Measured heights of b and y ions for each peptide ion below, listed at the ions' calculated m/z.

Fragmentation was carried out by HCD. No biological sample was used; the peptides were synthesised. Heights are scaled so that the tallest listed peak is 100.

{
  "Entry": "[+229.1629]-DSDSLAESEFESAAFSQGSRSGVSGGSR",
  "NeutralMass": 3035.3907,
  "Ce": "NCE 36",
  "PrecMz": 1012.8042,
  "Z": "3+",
  "MZ": [175.119, 262.151, 319.172, 345.197, 376.194, 432.229, 463.226, 503.755, 547.256, 562.294, 567.784, 611.300, 619.316, 634.288, 684.834, 706.348, 720.353, 747.372, 755.871, 799.388, 818.409, 863.909, 937.443, 947.452, 949.481, 1001.964, 1006.502, 1034.484, 1045.480, 1110.002, 1145.520, 1163.526, 1166.032, 1202.062, 1209.548, 1238.059, 1245.578, 1287.593, 1303.092, 1310.595, 1346.608, 1431.647, 1439.638, 1526.670, 1597.707, 1668.744],
  "h": [26, 2, 3, 28, 8, 8, 15, 9, 82, 5, 6, 6, 11, 27, 5, 19, 9, 39, 7, 49, 42, 6, 41, 55, 2, 9, 10, 17, 47, 17, 51, 47, 7, 17, 3, 3, 100, 5, 10, 11, 50, 20, 38, 5, 7, 5],
  "annotation": ["y1", "y2", "y3", "b1", "y4", "b2", "y5", "y11^2", "b3", "y6", "y12^2", "y13^2", "y7", "b4", "y14^2", "y8", "y15^2", "b5", "y16^2", "y17^2", "b6", "y18^2", "y19^2", "b7", "y10", "y20^2", "y11", "b8", "y21^2", "y22^2", "y23^2", "b9", "b20^2", "y24^2", "b21^2", "b22^2", "y25^2", "b23^2", "y26^2", "b10", "y27^2", "b27^2", "b11", "b12", "b13", "b14"]
}

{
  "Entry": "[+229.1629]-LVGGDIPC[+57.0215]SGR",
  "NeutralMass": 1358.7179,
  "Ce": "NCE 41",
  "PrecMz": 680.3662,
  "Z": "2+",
  "MZ": [175.119, 232.140, 319.172, 343.254, 442.323, 479.203, 499.344, 556.366, 576.256, 671.393, 689.340, 784.477, 804.367, 861.388, 918.410, 1017.478, 1041.560],
  "h": [25, 6, 8, 47, 15, 2, 5, 4, 33, 100, 87, 18, 2, 2, 15, 18, 1],
  "annotation": ["y1", "y2", "y3", "b1", "b2", "y4", "b3", "b4", "y5", "b5", "y6", "b6", "y7", "y8", "y9", "y10", "b8"]
}

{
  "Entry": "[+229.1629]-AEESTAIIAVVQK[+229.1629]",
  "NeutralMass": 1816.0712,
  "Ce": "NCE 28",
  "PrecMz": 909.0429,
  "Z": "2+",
  "MZ": [301.207, 376.276, 430.250, 504.334, 559.292, 603.403, 646.325, 702.471, 747.372, 773.508, 818.409, 886.592, 931.493, 999.676, 1044.578, 1070.714, 1115.615, 1171.761, 1214.683, 1258.793, 1313.751, 1387.836, 1441.810, 1516.878],
  "h": [33, 80, 45, 90, 58, 96, 27, 43, 34, 84, 76, 94, 100, 35, 66, 25, 56, 17, 56, 31, 30, 21, 15, 11],
  "annotation": ["b1", "y1", "b2", "y2", "b3", "y3", "b4", "y4", "b5", "y5", "b6", "y6", "b7", "y7", "b8", "y8", "b9", "y9", "b10", "y10", "b11", "y11", "b12", "y12"]
}

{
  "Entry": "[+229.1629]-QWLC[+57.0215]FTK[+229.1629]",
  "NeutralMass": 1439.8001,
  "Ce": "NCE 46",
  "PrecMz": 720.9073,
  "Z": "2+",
  "MZ": [358.229, 376.276, 477.323, 544.308, 624.392, 657.392, 784.422, 817.423, 897.507, 1083.586],
  "h": [100, 24, 16, 35, 11, 14, 11, 7, 5, 2],
  "annotation": ["b1", "y1", "y2", "b2", "y3", "b3", "y4", "b4", "y5", "y6"]
}

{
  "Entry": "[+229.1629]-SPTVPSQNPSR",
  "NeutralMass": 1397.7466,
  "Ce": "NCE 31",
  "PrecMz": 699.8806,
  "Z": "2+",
  "MZ": [317.202, 359.204, 473.247, 515.303, 541.783, 614.371, 688.337, 785.390, 798.456, 884.458, 926.514, 985.506, 1040.557, 1082.559, 1224.642],
  "h": [98, 9, 3, 11, 7, 60, 3, 67, 3, 6, 8, 4, 19, 100, 6],
  "annotation": ["b1", "y3", "y4", "b3", "y10^2", "b4", "y6", "y7", "b6", "y8", "b7", "y9", "b8", "y10", "b10"]
}

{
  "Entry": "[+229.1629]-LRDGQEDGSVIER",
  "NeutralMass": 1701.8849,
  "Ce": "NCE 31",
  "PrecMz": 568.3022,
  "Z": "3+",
  "MZ": [175.119, 250.181, 304.162, 307.695, 336.206, 343.254, 400.235, 417.246, 464.756, 516.314, 522.270, 550.780, 594.296, 603.346, 643.831, 660.367, 671.404, 700.373, 764.894, 775.394, 904.437, 1032.496, 1089.517, 1286.654],
  "h": [48, 4, 6, 25, 5, 1, 5, 12, 20, 9, 100, 6, 30, 8, 59, 57, 5, 41, 69, 30, 10, 1, 9, 3],
  "annotation": ["y1", "b2^2", "y2", "b3^2", "b4^2", "b1", "b5^2", "y3", "b6^2", "y4", "b7^2", "b8^2", "b9^2", "y5", "b10^2", "y6", "b4", "b11^2", "b12^2", "y7", "y8", "y9", "y10", "b10"]
}

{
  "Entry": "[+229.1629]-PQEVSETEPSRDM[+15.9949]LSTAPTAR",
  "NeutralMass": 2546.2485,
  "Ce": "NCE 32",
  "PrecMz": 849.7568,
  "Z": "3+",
  "MZ": [175.119, 246.156, 444.257, 455.282, 515.294, 584.324, 616.341, 683.393, 703.373, 709.856, 735.375, 770.425, 792.889, 816.457, 824.902, 866.406, 899.467, 963.493, 1000.515, 1016.988, 1052.507, 1078.520, 1129.557, 1187.076, 1313.642],
  "h": [100, 14, 32, 27, 36, 68, 27, 50, 41, 32, 14, 32, 73, 32, 9, 5, 100, 14, 32, 9, 9, 5, 86, 9, 9],
  "annotation": ["y1", "y2", "y4", "b2", "y5", "b3", "y6", "b4", "y7", "y13^2", "b11^2", "b5", "b12^2", "y8", "y15^2", "b13^2", "b6", "y9", "b7", "b16^2", "b17^2", "y10", "b8", "b20^2", "b10"]
}

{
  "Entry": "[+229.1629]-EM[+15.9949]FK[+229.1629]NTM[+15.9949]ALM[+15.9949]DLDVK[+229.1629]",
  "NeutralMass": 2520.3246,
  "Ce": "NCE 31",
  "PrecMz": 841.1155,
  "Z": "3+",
  "MZ": [359.213, 376.276, 475.344, 505.791, 562.812, 590.371, 613.336, 686.854, 703.455, 722.372, 778.914, 818.482, 852.432, 909.946, 965.518, 966.488, 1008.549, 1024.001, 1073.535, 1078.602, 1124.617, 1149.639],
  "h": [17, 54, 100, 8, 8, 33, 12, 12, 54, 25, 33, 42, 8, 21, 21, 12, 8, 21, 8, 12, 4, 8],
  "annotation": ["b1", "y1", "y2", "b4^2", "b5^2", "y3", "b6^2", "b7^2", "y4", "b8^2", "b9^2", "y5", "b10^2", "b11^2", "y6", "b12^2", "y13^2", "b13^2", "b14^2", "y7", "b5", "y8"]
}

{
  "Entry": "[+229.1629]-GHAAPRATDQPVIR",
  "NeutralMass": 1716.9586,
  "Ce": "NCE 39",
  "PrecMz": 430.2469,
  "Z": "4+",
  "MZ": [175.119, 212.629, 242.666, 248.147, 273.831, 283.666, 287.192, 288.203, 369.535, 387.271, 410.243, 412.221, 424.251, 445.762, 484.324, 495.288, 496.285, 553.799, 566.325, 576.828, 612.383, 617.828, 647.865, 899.495],
  "h": [46, 61, 16, 34, 2, 9, 17, 35, 9, 39, 7, 1, 75, 1, 60, 13, 8, 100, 15, 20, 6, 18, 6, 2],
  "annotation": ["y1", "b2^2", "y4^2", "b3^2", "b6^3", "b4^2", "b1", "y2", "b9^3", "y3", "b6^2", "b10^3", "b2", "b7^2", "y4", "b3", "b8^2", "b9^2", "b4", "y10^2", "y5", "b10^2", "y12^2", "y8"]
}